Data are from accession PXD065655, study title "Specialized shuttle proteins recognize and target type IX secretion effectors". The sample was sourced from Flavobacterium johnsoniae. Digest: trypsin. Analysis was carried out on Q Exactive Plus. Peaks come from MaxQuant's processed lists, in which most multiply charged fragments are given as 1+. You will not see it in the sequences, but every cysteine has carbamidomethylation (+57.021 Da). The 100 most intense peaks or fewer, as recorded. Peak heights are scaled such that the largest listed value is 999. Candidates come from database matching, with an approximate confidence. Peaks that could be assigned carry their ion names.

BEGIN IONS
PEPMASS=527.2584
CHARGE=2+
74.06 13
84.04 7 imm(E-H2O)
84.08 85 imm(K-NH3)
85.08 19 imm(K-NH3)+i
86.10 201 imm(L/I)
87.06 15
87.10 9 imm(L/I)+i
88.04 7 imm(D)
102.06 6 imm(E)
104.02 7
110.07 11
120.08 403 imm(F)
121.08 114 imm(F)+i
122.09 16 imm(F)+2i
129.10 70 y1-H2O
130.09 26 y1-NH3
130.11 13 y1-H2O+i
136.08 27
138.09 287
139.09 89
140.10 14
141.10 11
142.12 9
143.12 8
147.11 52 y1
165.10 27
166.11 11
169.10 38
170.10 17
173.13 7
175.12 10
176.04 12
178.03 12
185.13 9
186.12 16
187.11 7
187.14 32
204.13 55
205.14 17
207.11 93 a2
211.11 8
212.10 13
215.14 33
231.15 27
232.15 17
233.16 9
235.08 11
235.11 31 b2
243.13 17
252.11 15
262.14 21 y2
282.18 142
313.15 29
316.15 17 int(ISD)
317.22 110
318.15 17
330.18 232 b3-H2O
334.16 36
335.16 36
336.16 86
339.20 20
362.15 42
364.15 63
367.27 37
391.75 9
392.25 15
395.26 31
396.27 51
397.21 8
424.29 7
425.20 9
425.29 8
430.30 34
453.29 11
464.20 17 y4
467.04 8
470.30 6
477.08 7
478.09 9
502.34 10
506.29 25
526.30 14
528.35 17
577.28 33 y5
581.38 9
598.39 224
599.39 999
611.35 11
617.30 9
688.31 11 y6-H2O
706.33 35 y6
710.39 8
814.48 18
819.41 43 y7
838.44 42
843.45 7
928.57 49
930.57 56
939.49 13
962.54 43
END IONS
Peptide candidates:
* SFIEISDDK: 0.99
Modifications: none
Calculated monoisotopic mass: 1052.5026 Da
Cleavages seen: 6 of 8
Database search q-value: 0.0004